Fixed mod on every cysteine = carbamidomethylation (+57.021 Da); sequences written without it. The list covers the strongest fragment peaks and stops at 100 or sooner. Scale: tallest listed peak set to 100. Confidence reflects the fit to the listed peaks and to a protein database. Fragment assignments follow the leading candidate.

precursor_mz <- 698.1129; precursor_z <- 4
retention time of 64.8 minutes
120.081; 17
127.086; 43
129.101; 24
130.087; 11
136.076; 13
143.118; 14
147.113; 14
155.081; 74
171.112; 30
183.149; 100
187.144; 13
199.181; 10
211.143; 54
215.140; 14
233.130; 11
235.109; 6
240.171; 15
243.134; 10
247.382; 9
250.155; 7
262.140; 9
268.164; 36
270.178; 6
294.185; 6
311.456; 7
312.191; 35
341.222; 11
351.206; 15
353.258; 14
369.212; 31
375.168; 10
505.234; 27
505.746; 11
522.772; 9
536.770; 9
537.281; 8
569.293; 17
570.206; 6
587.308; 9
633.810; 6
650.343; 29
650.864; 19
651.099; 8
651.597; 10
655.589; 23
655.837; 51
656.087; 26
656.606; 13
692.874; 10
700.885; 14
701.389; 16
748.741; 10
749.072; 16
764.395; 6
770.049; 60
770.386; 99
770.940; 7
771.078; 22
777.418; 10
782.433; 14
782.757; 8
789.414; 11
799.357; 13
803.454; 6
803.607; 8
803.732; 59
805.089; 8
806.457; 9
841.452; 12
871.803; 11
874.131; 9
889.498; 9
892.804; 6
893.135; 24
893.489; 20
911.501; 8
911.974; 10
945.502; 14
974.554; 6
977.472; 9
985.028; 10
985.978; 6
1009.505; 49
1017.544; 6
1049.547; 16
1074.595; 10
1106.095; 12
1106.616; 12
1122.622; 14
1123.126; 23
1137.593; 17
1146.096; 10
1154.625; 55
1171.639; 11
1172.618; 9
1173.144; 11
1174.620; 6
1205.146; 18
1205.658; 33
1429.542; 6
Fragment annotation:
mz,ion
147.113,y1
262.140,y2
505.234,y8^2
569.293,y9^2
770.049,y18^3
803.732,y19^3
655.589,y21^4
892.804,y22^3
171.112,b2
268.164,b3
777.418,b13^2
129.101,y1-H2O
130.087,y1-NH3
537.281,y9-CH4SO^2
250.155,b3-H2O
803.454,b8-H2O
143.118,a2
240.171,a3
120.081,Imm-F
136.076,Imm-Y
655.837,y21^4 isotope
656.087,y21^4 2nd isotope
770.386,y18^3 isotope
ID: IGPITPLEFYREHVKPLFNM[Oxidation]EDK
Conf.: high, 90%
Also possible: none
Modifications: oxidation on M20
Chemical formula: C129H197N31O36S
Calculated mass: 2788.4258 Da
Mass error: -1.2 ppm
Intensity explained: 32%
Bond coverage: 10 of 22
From protein: Bleomycin hydrolase (BLMH, Q13867)

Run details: The sample was prepared from Homo sapiens. Protease: trypsin. Frag. method: HCD.